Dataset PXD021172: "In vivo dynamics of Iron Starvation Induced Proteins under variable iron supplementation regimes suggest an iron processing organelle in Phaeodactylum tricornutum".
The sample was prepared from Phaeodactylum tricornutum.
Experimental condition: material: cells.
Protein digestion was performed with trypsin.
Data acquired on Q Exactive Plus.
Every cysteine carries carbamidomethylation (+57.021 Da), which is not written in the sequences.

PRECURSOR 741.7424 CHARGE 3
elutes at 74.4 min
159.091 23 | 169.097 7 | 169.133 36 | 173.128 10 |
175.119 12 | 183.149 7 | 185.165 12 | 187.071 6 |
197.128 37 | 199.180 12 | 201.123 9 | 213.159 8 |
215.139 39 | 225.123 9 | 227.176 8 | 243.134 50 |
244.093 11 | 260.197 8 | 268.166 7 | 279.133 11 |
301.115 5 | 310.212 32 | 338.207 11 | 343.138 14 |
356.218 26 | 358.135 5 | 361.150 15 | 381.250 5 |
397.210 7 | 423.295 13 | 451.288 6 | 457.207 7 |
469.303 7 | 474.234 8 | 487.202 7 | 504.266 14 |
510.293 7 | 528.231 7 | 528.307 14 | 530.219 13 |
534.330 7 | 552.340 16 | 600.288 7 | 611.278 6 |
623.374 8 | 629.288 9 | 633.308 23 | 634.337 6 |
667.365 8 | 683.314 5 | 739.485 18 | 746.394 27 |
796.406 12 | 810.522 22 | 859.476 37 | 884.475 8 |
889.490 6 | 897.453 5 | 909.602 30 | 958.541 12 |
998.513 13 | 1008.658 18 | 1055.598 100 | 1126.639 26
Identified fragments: y2 at 260.197; y4 at 504.266; y5 at 633.308; y6 at 746.394; y7 at 859.476; y8 at 958.541; y9 at 1055.598; y9++ at 528.307; y10 at 1126.639; b2 at 243.134; b3 at 356.218; b4 at 469.303; b9 at 884.475; b10 at 998.513; b2-H2O at 225.123; b3-H2O at 338.207; b4-H2O at 451.288; b5-H2O at 552.340; b6-H2O at 623.374; a2 at 215.139; int(AP) at 169.097; int(PV-CO) at 169.133; int(VL-CO) at 185.165; int(GE) at 187.071; int(PV) at 197.128; int(LI-CO) at 199.180; int(VL) at 213.159; int(LI) at 227.176; int(EN) at 244.093; int(VAP) at 268.166; int(GEN) at 301.115; int(PVL) at 310.212; int(GGEN) at 358.135; int(APVL) at 381.250; int(PVLI) at 423.295; int(IEDE) at 487.202; int(PVLIED) at 667.365
ID: ELIITAGGENVAPVLIEDELK
How sure: 99%
Modifications: none; Calculated monoisotopic mass: 2222.2046 Da; Precursor error: +0.4 ppm; Share of listed intensity explained: 69%; Neutral mass: 2222.205 Da; Order not shown by the fragments: E1-L2, T5-E9, D18-E19, L20-K21